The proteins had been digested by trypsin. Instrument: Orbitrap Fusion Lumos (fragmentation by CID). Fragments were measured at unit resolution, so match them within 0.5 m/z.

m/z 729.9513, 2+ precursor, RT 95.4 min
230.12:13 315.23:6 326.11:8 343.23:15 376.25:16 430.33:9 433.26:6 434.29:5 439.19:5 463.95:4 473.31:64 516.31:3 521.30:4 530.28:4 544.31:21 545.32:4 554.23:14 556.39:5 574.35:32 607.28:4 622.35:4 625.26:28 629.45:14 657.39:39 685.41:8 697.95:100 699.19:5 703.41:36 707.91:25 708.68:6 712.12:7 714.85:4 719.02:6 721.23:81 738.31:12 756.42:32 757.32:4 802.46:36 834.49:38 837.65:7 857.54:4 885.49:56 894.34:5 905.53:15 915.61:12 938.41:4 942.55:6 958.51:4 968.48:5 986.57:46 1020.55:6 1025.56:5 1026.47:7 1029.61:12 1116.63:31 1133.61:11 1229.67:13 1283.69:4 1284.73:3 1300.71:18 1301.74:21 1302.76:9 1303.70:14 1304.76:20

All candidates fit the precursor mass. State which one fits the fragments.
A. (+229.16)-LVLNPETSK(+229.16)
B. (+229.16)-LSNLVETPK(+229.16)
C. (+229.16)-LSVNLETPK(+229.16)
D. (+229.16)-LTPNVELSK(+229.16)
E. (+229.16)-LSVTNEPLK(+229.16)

Choose B, (+229.16)-LSNLVETPK(+229.16).

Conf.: near certain
Ion assignments: 376.25 -> y1, 473.31 -> y2, 574.35 -> y3, 703.41 -> y4, 802.46 -> y5, 915.61 -> y6, 1029.61 -> y7, 1116.63 -> y8, 343.23 -> b1, 430.33 -> b2, 544.31 -> b3, 657.39 -> b4, 756.42 -> b5, 885.49 -> b6, 986.57 -> b7, 556.39 -> y3-H2O, 685.41 -> y4-H2O, 968.48 -> b7-H2O, 315.23 -> a1, 516.31 -> a3, 857.54 -> a6, 958.51 -> a7, 721.23 -> prec-H2O++, 545.32 -> b3 isotope, 757.32 -> b5 isotope